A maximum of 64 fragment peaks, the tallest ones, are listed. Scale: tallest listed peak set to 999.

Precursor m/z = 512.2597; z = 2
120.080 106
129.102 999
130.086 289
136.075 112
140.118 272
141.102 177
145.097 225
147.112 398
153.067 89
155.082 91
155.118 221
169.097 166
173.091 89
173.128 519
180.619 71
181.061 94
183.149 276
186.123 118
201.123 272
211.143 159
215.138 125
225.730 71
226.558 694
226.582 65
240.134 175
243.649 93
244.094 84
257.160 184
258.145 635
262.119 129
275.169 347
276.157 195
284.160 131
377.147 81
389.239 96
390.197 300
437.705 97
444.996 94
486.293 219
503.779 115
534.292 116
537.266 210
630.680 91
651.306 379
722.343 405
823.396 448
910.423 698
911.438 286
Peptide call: LSTANFDQK (99%)
Theoretical neutral mass: 1022.5033 Da
Precursor error: +1.5 ppm
Bonds covered: 8 of 8
Neutral mass: 1022.505 Da
Residues whose order the peaks leave open: none
What each peak is:
y1 +K 147.11
y2 +Q 275.17
y3 +D 390.20
y4 +F 537.27
y5 +N 651.31
y6 +A 722.34
y7 +T 823.40
y8 +S 910.42
b2 +LS 201.12
y1-H2O 129.10
y1-NH3 130.09
y2-H2O 257.16
y2-NH3 258.15
b3-H2O 284.16
a2 173.13
internal-TA-CO 145.10
internal-TA-H2O 155.08
internal-TA 173.09
internal-DQ 244.09
internal-NF 262.12
internal-NFD 377.15
imm(F) 120.08

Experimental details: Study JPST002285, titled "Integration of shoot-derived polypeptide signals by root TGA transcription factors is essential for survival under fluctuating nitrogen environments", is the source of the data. Source organism: Arabidopsis thaliana. The proteins underwent trypsin digestion. Fragmentation was carried out by HCD, with Orbitrap Exploris 480 as the instrument.